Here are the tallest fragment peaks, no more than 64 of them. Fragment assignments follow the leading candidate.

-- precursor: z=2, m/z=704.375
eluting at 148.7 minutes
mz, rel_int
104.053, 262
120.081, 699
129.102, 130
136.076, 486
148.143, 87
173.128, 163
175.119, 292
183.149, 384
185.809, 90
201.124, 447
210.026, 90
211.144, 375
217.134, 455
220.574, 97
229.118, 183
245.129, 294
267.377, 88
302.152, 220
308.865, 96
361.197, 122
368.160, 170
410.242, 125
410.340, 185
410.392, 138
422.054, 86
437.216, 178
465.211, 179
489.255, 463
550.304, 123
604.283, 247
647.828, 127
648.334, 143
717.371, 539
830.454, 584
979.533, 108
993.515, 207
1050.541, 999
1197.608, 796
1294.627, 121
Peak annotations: 120.081 immonium F, 136.076 immonium Y, 175.119 y(1)+, 183.149 a(2)+, 201.124 int(ID-CO), 211.144 b(2)+, 217.134 int(PF-CO), 229.118 int(ID), 245.129 int(PF), 302.152 int(PFG), 361.197 y(2)+, 368.160 int(FGY), 465.211 int(PFGY), 489.255 y(3)+, 604.283 y(4)+, 647.828 y(10)++, 648.334 y(10)++ isotope, 717.371 y(5)+, 830.454 y(6)+, 993.515 y(7)+, 1050.541 y(8)+, 1197.608 y(9)+
Putative peptide: LPFGYLIDQWR
ID confidence: 0.99
Theoretical neutral mass: 1406.7347 Da | Share of listed intensity explained: 80% | Bonds covered: 10 of 10 | Precursor neutral mass: 1406.735 Da | Residues the ladder does not order: none

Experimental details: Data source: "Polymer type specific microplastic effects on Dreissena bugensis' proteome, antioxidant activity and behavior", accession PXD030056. Material from Dreissena rostriformis bugensis was analysed. Sample details: material: digestive gland. Digestion of the proteins employed trypsin. MS instrument: Q Exactive HF-X.